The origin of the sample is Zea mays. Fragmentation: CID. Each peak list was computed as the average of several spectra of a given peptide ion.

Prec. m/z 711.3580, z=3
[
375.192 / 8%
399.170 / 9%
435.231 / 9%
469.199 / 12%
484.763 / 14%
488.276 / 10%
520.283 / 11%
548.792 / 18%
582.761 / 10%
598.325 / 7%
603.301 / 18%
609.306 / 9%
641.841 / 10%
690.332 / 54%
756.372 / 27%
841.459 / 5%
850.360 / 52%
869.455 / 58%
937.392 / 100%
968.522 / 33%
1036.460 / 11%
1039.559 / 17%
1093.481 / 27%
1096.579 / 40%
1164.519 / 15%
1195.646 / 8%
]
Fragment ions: 375.192: y3, 399.170: b3, 435.231: b7^2+, 469.199: y8^2+, 484.763: b8^2+, 488.276: y4, 520.283: b9^2+, 548.792: b10^2+, 582.761: y11^2+, 598.325: b11^2+, 603.301: y5, 609.306: b5, 641.841: b12^2+, 690.332: y6, 756.372: b6, 841.459: a7, 850.360: y7, 869.455: b7, 937.392: y8, 968.522: b8, 1036.460: y9, 1039.559: b9, 1093.481: y10, 1096.579: b10, 1164.519: y11, 1195.646: b11
Peptide: NFHPIFLVAGVSC(+57.02)SDLEAR
Chance of being right: 0.99
Monoisotopic mass: 2131.0521 Da
Explained intensity: 100%
Bond coverage: 13 of 18